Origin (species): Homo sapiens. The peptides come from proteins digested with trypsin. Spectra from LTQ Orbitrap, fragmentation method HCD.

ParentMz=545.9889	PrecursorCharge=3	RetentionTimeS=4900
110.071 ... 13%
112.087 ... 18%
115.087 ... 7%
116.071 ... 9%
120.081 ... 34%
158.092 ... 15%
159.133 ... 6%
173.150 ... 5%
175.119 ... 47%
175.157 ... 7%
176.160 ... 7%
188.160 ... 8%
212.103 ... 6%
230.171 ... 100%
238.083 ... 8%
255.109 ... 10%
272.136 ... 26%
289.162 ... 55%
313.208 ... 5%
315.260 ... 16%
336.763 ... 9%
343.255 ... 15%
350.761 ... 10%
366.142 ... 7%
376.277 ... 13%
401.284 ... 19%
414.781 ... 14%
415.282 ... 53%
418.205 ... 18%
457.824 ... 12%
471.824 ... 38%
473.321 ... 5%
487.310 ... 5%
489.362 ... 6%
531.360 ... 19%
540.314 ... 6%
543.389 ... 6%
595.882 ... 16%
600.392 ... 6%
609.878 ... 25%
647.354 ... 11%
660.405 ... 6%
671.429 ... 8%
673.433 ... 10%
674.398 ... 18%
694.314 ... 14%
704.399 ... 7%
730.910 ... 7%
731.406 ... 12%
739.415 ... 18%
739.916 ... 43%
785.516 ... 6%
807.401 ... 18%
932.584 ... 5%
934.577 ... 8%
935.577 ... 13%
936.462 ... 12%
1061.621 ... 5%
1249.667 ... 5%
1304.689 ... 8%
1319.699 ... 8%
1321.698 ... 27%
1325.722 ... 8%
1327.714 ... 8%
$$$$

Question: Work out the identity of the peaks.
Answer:
| m/z | ion |
|---|---|
| 175.119 | y1 +R |
| 289.162 | y2 +N |
| 418.205 | y3 +E |
| 694.314 | y5 +FE |
| 807.401 | y6 +L |
| 647.354 | y8++ +K(tmt)E |
| 343.255 | b1 +(tmt)-L |
| 350.761 | b2++ +K(tmt) |
| 415.282 | b3++ +E |
| 471.824 | b4++ +L |
| 609.878 | b6++ +FE |
| 674.398 | b7++ +E |
| 158.092 | y1-NH3 |
| 272.136 | y2-NH3 |
| 315.260 | a1 |
| 540.314 | p-NH3+++ |
| 487.310 | internal-K(tmt)E |
| 600.392 | internal-K(tmt)EL |
| 112.087 | immonium R-NH3 |
| 120.081 | immonium F |
| 230.171 | whole tag |

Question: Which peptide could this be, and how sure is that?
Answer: (tmt)-LK(tmt)ELFEENR (0.99)